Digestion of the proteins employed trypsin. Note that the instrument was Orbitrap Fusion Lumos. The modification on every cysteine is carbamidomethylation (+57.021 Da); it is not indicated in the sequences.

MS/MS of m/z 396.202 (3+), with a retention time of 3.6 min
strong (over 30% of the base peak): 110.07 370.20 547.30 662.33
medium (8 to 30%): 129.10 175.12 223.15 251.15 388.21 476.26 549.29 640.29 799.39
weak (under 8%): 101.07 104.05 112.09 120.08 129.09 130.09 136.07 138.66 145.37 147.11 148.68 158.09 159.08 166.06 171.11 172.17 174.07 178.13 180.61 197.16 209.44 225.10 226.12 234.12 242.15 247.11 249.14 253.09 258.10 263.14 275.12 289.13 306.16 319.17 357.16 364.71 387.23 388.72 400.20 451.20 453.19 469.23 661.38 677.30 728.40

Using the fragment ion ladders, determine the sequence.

Charge 3+ and m/z 396.202 put the neutral mass of the precursor at 1185.584 Da.

y ladder (C-terminus first), start = water + proton (19.018):
y1 175.12: +156.10 = R
y2 306.16: +131.04 = M
y4 476.26: +170.10 = a gap that could be A + V, or G + L/I
y5 547.30: +71.04 = A
y6 662.33: +115.03 = D
y7 799.39: +137.06 = H
The gap from the last y ion to the whole peptide (MH+) is 387.20, which corresponds to unidentified residues

b series from the N-terminal end, starting value H+ (1.007):
b2 251.15: +250.14 = a gap that could be H + L/I
b3 388.21: +137.06 = H
b5 640.29: +252.08 = a gap that could be D + H

Combined: [250.14]HHDA[170.10]MR. These steps give only the mass of each gap.

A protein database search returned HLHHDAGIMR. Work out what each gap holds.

250.14 Da is HL, whose residues add up to 250.143.
170.10 Da is GI, whose residues add up to 170.106.
The whole peptide comes to 1185.583 Da, against 1185.584 measured.

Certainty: confident
Annotated peaks: M immonium at 104.05 | H immonium at 110.07 | R-NH3 immonium at 112.09 | y1-NH3+ at 158.09 | internal GI at 171.11 | y1+ at 175.12 | a2+ at 223.15 | internal HD-CO at 225.10 | internal AGI at 242.15 | b2+ at 251.15 | internal HD at 253.09 | b4++ at 263.14 | internal HH at 275.12 | y2-NH3+ at 289.13 | y2+ at 306.16 | b3-H2O+ at 370.20 | b3+ at 388.21 | y7++ at 400.20 | y4+ at 476.26 | y5+ at 547.30 | b5+ at 640.29 | y6+ at 662.33 | y7+ at 799.39